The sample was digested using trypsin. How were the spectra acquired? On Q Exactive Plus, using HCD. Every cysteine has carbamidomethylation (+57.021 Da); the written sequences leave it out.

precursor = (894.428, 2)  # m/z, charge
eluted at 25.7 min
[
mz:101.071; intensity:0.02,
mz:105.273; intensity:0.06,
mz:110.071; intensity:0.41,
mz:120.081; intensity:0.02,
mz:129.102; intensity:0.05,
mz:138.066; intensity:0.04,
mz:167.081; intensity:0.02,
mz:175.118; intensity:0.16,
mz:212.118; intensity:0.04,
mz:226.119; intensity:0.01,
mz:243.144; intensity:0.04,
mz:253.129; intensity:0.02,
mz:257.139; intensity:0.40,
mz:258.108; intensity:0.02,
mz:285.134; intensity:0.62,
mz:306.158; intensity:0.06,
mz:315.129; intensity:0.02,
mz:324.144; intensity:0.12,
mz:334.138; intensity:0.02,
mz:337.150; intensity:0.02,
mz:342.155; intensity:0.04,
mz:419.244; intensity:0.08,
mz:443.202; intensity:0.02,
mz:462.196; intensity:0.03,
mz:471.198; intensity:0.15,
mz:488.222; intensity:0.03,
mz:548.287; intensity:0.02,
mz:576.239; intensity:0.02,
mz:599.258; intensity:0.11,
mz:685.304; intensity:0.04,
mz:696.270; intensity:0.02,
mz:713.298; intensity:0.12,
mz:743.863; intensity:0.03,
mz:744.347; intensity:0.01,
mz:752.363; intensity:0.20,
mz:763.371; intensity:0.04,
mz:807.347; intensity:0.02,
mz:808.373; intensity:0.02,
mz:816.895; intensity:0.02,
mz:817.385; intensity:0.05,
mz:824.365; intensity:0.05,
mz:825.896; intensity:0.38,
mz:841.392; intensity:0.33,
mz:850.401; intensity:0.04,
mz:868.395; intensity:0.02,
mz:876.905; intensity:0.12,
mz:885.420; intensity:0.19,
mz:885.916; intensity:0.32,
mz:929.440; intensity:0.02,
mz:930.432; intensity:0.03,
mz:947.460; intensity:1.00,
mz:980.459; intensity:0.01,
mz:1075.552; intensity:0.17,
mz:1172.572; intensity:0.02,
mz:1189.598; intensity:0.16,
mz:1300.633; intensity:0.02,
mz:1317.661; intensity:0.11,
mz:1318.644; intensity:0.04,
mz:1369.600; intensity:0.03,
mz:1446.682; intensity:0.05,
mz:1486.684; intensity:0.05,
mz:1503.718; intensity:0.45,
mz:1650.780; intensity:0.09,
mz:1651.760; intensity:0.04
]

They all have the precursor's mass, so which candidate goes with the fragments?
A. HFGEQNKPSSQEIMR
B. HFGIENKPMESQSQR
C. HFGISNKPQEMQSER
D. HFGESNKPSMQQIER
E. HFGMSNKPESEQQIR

A. The b and y ions that match come to 23 for A, 8 for B, 8 for C, 10 for D and 8 for E.

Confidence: 99%
Assignments: 101.071 [Imm-Q] | 110.071 [Imm-H] | 120.081 [Imm-F] | 175.118 [y1+] | 243.144 [internal-NK] | 257.139 [a2+] | 258.108 [internal-EQ] | 285.134 [b2+] | 306.158 [y2+] | 315.129 [internal-GEQ] | 324.144 [b3-H2O+] | 334.138 [internal-FGE] | 342.155 [b3+] | 419.244 [y3+] | 443.202 [a4+] | 462.196 [internal-FGEQ] | 471.198 [b4+] | 548.287 [y4+] | 599.258 [b5+] | 685.304 [b12++] | 696.270 [b6-NH3+] | 713.298 [b6+] | 752.363 [y13++] | 763.371 [y6+] | 816.895 [y14-H2O++] | 817.385 [y14-NH3++] | 824.365 [b7-NH3+] | 825.896 [y14++] | 841.392 [b7+] | 850.401 [y7+] | 885.420 [parent-H2O++] | 885.916 [parent-NH3++] | 929.440 [y8-H2O+] | 930.432 [y8-NH3+] | 947.460 [y8+] | 1075.552 [y9+] | 1172.572 [y10-NH3+] | 1189.598 [y10+] | 1300.633 [y11-NH3+] | 1317.661 [y11+] | 1369.600 [b12+] | 1446.682 [y12+] | 1486.684 [y13-NH3+] | 1503.718 [y13+] | 1650.780 [y14+]